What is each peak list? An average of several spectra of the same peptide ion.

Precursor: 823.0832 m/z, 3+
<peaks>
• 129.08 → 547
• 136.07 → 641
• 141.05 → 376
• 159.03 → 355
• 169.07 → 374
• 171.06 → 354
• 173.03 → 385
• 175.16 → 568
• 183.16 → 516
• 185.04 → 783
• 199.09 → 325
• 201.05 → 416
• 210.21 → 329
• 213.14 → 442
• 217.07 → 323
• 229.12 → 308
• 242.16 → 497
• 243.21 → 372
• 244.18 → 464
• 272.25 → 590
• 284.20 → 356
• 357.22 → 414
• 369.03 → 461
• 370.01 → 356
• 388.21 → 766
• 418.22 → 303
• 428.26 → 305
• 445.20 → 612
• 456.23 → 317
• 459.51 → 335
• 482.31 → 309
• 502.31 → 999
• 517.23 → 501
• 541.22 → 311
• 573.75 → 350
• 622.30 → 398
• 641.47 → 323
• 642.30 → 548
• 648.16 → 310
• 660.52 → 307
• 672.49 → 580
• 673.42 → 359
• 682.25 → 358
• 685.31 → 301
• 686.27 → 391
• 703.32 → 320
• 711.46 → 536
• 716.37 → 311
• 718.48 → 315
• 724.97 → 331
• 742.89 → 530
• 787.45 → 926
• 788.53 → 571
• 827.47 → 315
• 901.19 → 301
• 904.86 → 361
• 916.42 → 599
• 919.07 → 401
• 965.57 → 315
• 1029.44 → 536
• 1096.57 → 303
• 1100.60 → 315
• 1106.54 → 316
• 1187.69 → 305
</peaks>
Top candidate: LVGYNTDYIGAISAIEDGIGGPGSK
Probability: 0.99
Modified residues: none; Elemental formula: C109H171N27O38; Theoretical neutral mass: 2466.2278 Da; Backbone bonds with an ion: 11 of 24; Order not fixed by the main ion series: L1-V2, G3-G10, A11-I12, G18-I19, P22-K25
Ion assignments: y1-H2O 129.08, imm. Y 136.07, b2 213.14, a3 242.16, y4 388.21, y5 445.20, y6 502.31, y8 672.49, y15 2+ 686.27, y9 787.45, y9 13C 788.53, y10 916.42, y11 1029.44, b10 1096.57, y12 1100.60, y13 1187.69

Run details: organism=Zea mays. MS/MS fragmentation: HCD. Fragment masses are of low resolution, good to about 0.5 m/z.